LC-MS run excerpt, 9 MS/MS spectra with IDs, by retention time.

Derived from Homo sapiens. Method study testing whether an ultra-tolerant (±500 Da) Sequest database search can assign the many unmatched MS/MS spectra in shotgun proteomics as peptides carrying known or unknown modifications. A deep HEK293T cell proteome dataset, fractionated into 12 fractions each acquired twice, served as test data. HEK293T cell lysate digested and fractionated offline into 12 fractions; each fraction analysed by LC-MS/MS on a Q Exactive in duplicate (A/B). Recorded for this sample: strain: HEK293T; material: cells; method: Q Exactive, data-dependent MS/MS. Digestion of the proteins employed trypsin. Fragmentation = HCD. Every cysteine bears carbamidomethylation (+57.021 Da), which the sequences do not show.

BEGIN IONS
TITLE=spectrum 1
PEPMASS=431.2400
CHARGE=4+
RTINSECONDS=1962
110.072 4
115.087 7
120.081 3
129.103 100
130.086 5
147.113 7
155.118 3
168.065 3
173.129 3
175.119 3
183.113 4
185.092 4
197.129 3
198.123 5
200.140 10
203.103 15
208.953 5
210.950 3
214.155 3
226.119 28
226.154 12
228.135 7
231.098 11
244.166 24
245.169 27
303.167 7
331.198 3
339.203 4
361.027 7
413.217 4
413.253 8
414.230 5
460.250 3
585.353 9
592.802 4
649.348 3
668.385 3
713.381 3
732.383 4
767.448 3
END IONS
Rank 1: AKPQIPAERDREPSK
Probability: 90%
Competing matches: none found
Formula: C73H124N24O24 | Monoisotopic mass: 1720.9220 Da | Precursor error: +5.1 ppm
Marked peaks: y1-H2O 129.10, b2 200.14, y1 147.11, y1-NH3 130.09, b2-NH3 183.11, y10^2 592.80, y12^2 713.38, y11^2 649.35, y3 331.20

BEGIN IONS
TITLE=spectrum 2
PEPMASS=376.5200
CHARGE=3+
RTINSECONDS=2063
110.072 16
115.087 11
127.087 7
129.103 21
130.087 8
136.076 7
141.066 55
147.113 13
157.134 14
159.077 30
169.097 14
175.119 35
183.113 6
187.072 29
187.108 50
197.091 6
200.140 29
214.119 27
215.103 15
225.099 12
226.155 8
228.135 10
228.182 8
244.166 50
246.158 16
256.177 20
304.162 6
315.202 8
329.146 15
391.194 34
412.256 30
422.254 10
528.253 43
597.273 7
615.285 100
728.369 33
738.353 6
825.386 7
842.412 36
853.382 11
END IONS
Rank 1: ADVNLSHSER
Probability: 99%
Competing matches: none found
Formula: C45H74N16O18 | Monoisotopic mass: 1126.5367 Da | Precursor error: +1.3 ppm
Marked peaks: y5 615.29, int(DV-CO) 187.11, y4 528.25, y7 842.41, y1 175.12, y3 391.19, y6 728.37, a2 159.08, int(NL-CO) 200.14, b2 187.07, int(VN) 214.12, imm H 110.07, int(DV) 215.10, int(DVN) 329.15, int(SH) 225.10, int(NL) 228.14, y5-H2O 597.27, y7-NH3 825.39, y2 304.16

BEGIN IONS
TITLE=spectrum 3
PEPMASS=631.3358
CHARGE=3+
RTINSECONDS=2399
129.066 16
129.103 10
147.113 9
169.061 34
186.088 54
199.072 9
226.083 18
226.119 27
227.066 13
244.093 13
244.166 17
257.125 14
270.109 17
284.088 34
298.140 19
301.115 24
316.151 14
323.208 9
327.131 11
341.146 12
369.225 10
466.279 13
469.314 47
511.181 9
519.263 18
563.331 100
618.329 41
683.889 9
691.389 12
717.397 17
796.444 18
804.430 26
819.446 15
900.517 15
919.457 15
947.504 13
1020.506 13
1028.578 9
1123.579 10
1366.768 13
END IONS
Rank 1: GQDPGAPQLQSESKPPKK
Probability: 90%
Competing matches: none found
Formula: C81H134N24O28 | Monoisotopic mass: 1890.9799 Da | Precursor error: +3.0 ppm
Marked peaks: b2 186.09, y4 469.31, b2-NH3 169.06, b3-NH3 284.09, int(PGA) 226.12, b3 301.12, y15^2 796.44, int(DPG) 270.11, y8 900.52, y12 1366.77, int(QDP) 341.15, y1-H2O 129.10, y1 147.11, y9 1028.58, int(KPP) 323.21, y12^2 683.89

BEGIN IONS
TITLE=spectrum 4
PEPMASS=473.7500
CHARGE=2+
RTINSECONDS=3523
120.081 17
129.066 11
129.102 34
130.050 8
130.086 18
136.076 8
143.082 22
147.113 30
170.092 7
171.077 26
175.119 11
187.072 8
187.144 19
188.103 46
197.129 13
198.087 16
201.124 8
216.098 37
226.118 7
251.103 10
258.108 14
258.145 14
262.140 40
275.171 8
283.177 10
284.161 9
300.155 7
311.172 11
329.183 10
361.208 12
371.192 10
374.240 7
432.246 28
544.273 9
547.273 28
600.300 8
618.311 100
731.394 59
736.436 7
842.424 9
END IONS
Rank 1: NTLADAVDK
Probability: 90%
Competing matches: none found
Formula: C39H67N11O16 | Monoisotopic mass: 945.4767 Da | Precursor error: +9.2 ppm
Marked peaks: y6 618.31, y7 731.39, a2 188.10, y2 262.14, b2 216.10, y1-H2O 129.10, y1 147.11, y5 547.27, y4 432.25, y1-NH3 130.09, b2-H2O 198.09, int(ADA) 258.11, y3 361.21, b3-H2O 311.17, int(LADA) 371.19, b3 329.18, y6-H2O 600.30, int(AD) 187.07, int(LAD) 300.16

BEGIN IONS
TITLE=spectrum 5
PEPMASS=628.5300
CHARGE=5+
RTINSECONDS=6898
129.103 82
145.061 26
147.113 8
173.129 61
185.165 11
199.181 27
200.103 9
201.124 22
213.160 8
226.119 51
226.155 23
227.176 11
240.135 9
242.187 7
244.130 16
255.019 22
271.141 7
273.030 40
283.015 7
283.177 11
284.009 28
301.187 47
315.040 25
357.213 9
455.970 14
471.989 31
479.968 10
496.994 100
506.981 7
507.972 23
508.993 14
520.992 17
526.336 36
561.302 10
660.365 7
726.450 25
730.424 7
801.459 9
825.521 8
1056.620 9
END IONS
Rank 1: (+43.01)-TVIIKEEEEDTAEKPGKEEDVVTPKPGK
Probability: 90%
Competing matches: none found
Formula: C135H224N34O51 | Monoisotopic mass: 3137.5980 Da | Precursor error: +5.0 ppm
Marked peaks: y1-H2O 129.10, b2-H2O 226.12, y3 301.19, y5 526.34, b1 145.06, y7 726.45, b2 244.13, y3-H2O 283.18, b3 357.21, y1 147.11, y8 825.52

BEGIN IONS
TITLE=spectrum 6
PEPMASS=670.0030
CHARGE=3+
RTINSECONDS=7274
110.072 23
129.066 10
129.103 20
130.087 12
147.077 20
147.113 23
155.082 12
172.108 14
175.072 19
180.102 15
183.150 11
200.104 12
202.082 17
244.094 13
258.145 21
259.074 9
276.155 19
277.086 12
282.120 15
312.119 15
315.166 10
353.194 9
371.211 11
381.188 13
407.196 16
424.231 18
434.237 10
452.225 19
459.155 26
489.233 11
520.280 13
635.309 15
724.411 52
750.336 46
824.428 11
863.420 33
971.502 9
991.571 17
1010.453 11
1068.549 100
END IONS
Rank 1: SSSNLAVSGHPFYQVSATR
Probability: 90%
Competing matches: none found
Formula: C87H134N26O29 | Monoisotopic mass: 2006.9810 Da | Precursor error: +3.1 ppm
Marked peaks: y9 1068.55, imm H 110.07, int(AVS) 258.15, a2 147.08, b2 175.07, int(SGH) 282.12, b3-H2O 244.09, int(VSGH) 381.19, b5 489.23, y7 824.43, int(SNL) 315.17, y4 434.24, y8 971.50
Likely interfering peptide: QAEM(+15.99)LDDLMEK [z=2] - y1 147.11, b2 200.10, y2 276.16, y3 407.20, y4 520.28, y5 635.31, y6 750.34, y7 863.42, y8 1010.45

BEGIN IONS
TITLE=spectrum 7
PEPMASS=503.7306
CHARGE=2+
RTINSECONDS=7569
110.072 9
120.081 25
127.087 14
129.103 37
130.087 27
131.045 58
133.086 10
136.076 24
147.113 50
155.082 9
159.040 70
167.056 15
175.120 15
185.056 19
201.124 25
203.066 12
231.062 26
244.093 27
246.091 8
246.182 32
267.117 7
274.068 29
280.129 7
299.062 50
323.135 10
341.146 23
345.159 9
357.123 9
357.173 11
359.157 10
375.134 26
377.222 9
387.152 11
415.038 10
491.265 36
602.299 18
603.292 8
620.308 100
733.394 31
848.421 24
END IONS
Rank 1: (+43.01)-DDIENMVK
Probability: 99%
Competing matches: none found
Formula: C40H67N11O17S | Monoisotopic mass: 1005.4437 Da | Precursor error: +2.9 ppm
Marked peaks: y5 620.31, b1 159.04, a1 131.05, y1 147.11, y1-H2O 129.10, y4 491.27, y2 246.18, y6 733.39, b2 274.07, int(EN) 244.09, y1-NH3 130.09, int(ENM) 375.13, y7 848.42, y5-H2O 602.30, b3 387.15, a3 359.16, int(ENM-H2O) 357.12, int(NMV) 345.16, y3 377.22, int(NM) 246.09

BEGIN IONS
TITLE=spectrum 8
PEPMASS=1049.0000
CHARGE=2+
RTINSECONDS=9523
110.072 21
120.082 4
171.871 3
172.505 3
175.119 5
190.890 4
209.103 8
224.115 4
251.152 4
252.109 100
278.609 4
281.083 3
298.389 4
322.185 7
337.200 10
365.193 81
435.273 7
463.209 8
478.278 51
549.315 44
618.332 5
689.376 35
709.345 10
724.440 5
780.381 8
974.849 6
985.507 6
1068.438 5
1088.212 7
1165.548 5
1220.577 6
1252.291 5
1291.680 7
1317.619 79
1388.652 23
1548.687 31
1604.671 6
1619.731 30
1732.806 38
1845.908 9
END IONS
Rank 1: (+43.01)-AHILACAPSNSGADLLCQR
Probability: 99%
Competing matches: none found
Formula: C85H141N29O29S2 | Monoisotopic mass: 2095.9891 Da | Precursor error: -1.8 ppm
Marked peaks: b2 252.11, b3 365.19, y12 1317.62, b4 478.28, b5 549.32, y16 1732.81, y5 689.38, y14 1548.69, y15 1619.73, y13 1388.65, imm H 110.07, a3 337.20, b6 709.35, y17 1845.91, y3 463.21, b7 780.38, int(HILA) 435.27, y11 1220.58, b11 1165.55, y1 175.12, int(HI) 251.15, a2 224.12

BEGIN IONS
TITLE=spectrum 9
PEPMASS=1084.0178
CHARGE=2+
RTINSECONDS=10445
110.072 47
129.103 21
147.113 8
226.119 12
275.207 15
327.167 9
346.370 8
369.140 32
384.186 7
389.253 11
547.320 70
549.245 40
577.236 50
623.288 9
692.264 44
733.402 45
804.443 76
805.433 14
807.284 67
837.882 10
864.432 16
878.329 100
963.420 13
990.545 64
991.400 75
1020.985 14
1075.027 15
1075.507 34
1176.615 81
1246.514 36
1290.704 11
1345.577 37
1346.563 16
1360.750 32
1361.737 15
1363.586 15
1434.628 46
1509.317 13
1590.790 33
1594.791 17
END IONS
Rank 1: (-17.03)-QEQAHDDAIWSVAWGTNKK
Probability: 99%
Competing matches: none found
Formula: C96H139N27O31 | Monoisotopic mass: 2166.0130 Da | Precursor error: +3.7 ppm
Marked peaks: b8 878.33, y10 1176.62, y7 804.44, b9 991.40, y5 547.32, b7 807.28, y9 990.55, b5 577.24, imm H 110.07, b13 1434.63, y6 733.40, b6 692.26, a5 549.25, b12-H2O 1345.58, b11-H2O 1246.51, prec-NH3^2 1075.51, y14 1590.79, y12 1360.75, b3 369.14, y1-H2O 129.10, b12-NH3 1346.56, y15^2 864.43, b12 1363.59, y2 275.21, a9 963.42, y3 389.25, y1 147.11